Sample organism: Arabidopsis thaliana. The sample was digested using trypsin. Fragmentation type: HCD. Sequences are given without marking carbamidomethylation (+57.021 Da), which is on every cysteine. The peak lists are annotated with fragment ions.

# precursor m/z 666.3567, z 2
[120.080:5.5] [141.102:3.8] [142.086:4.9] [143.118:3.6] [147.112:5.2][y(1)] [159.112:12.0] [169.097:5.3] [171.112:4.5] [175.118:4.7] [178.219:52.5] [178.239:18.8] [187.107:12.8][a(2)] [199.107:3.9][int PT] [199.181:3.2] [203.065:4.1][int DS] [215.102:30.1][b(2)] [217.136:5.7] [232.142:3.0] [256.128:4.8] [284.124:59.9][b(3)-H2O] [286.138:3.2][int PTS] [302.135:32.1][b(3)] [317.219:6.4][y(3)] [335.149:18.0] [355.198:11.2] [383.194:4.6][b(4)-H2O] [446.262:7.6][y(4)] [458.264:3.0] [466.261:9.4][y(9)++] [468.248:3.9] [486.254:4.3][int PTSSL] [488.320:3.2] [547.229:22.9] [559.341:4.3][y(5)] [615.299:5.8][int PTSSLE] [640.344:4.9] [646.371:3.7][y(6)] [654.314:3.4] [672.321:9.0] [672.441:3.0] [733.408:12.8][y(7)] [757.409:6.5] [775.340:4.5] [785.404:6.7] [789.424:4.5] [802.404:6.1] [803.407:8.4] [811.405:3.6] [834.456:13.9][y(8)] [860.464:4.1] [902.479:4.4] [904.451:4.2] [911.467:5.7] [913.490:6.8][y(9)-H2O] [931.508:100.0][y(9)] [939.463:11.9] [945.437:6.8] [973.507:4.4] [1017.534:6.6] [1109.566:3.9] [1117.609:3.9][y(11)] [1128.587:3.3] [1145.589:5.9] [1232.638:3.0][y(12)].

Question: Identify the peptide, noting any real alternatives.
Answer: VDSVPTSSLEGIK, probability 99%
Apparently also in the isolation window: IGRPTDNGQIGIIDPDCR/3 at m/z 666.33, with b(2) at 171.112 | y(1) at 175.118 | y(2) at 335.149 | y(4) at 547.229 | b(6) at 640.344 | y(6) at 775.340 | b(8) at 811.405 | b(9) at 939.463 | b(11) at 1109.566